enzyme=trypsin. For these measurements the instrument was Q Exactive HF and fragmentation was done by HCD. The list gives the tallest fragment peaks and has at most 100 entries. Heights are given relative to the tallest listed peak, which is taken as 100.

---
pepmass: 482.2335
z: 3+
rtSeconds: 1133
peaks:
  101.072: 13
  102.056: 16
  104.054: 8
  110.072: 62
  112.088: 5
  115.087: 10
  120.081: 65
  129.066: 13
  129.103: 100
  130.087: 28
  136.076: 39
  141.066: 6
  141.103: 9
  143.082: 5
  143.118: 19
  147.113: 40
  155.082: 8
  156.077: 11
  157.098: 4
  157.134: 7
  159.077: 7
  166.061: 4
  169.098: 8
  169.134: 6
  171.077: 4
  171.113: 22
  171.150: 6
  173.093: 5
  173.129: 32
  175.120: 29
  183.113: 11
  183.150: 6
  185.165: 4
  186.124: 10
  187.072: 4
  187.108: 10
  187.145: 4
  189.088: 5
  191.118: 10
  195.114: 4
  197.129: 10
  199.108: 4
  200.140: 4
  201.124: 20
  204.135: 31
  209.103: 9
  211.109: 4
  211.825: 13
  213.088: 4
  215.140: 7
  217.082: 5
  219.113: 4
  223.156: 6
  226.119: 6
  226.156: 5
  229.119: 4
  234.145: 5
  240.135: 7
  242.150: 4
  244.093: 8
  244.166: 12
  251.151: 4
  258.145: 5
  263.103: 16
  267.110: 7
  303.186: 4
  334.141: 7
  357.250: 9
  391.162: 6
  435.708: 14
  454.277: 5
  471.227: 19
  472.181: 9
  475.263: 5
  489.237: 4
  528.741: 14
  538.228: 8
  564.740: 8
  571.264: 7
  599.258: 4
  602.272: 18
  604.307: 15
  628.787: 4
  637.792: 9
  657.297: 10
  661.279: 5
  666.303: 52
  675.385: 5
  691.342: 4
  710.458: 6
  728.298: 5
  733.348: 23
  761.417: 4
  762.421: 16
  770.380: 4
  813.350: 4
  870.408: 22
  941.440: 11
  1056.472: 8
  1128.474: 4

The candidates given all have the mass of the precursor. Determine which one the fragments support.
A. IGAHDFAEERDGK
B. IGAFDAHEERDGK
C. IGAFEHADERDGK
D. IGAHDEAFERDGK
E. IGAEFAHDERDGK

It's B: IGAFDAHEERDGK. b and y ions that find a matching peak: 10 for A, 16 for B, 11 for C, 9 for D and 9 for E.

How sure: 99%
Interpreted peaks: 147.113 y1 | 204.135 y2 | 475.263 y4 | 604.307 y5 | 733.348 y6 | 870.408 y7 | 435.708 y7²⁺ | 941.440 y8 | 471.227 y8²⁺ | 1056.472 y9 | 528.741 y9²⁺ | 602.272 y10²⁺ | 637.792 y11²⁺ | 666.303 y12²⁺ | 171.113 b2 | 242.150 b3 | 129.103 y1-H2O | 130.087 y1-NH3 | 186.124 y2-H2O | 187.108 y2-NH3 | 628.787 y11-H2O²⁺ | 657.297 y12-H2O²⁺ | 143.118 a2 | 101.072 int GA-CO | 129.066 int GA | 159.077 int DA-CO | 187.072 int DA | 191.118 int AF-CO | 209.103 int AH | 219.113 int AF | 263.103 int FD | 267.110 int HE | 334.141 int AFD | 391.162 int GAFD | 102.056 immonium E | 110.072 immonium H | 112.088 immonium R-NH3 | 120.081 immonium F